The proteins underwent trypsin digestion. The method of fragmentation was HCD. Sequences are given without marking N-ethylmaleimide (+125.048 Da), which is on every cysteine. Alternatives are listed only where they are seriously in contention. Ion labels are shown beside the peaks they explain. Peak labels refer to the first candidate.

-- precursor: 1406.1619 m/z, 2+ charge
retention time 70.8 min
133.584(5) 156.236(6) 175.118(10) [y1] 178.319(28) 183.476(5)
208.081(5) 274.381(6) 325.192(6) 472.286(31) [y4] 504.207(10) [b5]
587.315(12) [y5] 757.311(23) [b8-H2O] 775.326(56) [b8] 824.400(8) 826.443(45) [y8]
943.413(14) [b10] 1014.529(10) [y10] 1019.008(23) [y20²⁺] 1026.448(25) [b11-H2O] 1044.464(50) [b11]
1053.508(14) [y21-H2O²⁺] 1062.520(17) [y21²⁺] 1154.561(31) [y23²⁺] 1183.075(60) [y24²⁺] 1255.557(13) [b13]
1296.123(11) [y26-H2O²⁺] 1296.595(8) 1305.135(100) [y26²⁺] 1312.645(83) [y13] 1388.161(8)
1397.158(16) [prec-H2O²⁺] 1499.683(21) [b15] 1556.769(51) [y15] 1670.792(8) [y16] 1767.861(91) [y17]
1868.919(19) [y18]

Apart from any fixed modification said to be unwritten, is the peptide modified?
No, nothing to report.

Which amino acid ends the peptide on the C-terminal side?
Arginine, R.

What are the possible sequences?
SDPFGPSSPATPNPFPNSSTPAADSPLR
Assignment confidence: 0.99

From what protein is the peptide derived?
Autophagy-related protein 11 (FGENESH: predicted gene_3.268, A0A0K3CFH6, Rhodotorula toruloides), residues 1188 to 1215.

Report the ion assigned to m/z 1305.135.
The identity of the m/z 1305.135 peak is y26²⁺: the last 26 residues (PFGPSSPATPNPFPNSSTPAADSPLR), charge 2+.

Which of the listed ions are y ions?
y1, y4, y5, y8, y10, y13, y15, y16, y17, y18, y20, y21, y23, y24 and y26.